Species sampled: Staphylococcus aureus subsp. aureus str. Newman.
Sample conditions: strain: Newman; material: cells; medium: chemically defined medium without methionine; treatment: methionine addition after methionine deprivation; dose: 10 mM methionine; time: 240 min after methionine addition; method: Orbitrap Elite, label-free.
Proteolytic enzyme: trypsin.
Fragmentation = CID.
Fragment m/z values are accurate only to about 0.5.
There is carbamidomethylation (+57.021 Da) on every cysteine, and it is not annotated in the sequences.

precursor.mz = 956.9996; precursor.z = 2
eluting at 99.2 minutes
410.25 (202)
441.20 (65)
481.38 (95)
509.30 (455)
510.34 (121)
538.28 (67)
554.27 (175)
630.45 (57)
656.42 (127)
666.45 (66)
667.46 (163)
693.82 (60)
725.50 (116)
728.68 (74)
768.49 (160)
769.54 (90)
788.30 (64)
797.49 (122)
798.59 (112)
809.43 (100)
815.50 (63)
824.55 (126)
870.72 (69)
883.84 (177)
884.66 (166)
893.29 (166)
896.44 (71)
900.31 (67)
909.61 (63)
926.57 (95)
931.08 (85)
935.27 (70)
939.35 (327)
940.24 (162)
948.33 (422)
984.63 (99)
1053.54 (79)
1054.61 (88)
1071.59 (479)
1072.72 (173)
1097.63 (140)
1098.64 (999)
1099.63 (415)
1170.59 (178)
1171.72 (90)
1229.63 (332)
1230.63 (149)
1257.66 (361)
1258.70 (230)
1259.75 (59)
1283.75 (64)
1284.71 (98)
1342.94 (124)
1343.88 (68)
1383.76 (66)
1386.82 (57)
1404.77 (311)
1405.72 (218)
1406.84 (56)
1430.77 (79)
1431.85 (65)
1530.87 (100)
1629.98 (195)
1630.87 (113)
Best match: [Delta:H(2)C(2)]-LGVNVFSVSTDTHFVHK [75%]
Annotated peaks:
- 410.25: b_4
- 481.38: a_5
- 509.30: b_5
- 510.34: b_5 isotope
- 656.42: b_6
- 667.46: y_5
- 725.50: b_7-H2O
- 768.49: y_6
- 769.54: y_6 isotope
- 809.43: y_14++
- 815.50: b_15++
- 824.55: b_8-H2O
- 948.33: parent-H2O++
- 984.63: y_8
- 1053.54: y_9-H2O
- 1054.61: y_9-NH3
- 1071.59: y_9
- 1072.72: y_9 isotope
- 1170.59: y_10
- 1171.72: y_10 isotope
- 1229.63: b_12-NH3
- 1230.63: b_12-NH3 isotope
- 1257.66: y_11
- 1258.70: y_11 isotope
- 1383.76: b_13
- 1386.82: y_12-H2O
- 1404.77: y_12
- 1405.72: y_12 isotope
- 1530.87: b_14
- 1629.98: b_15
- 1630.87: b_15 isotope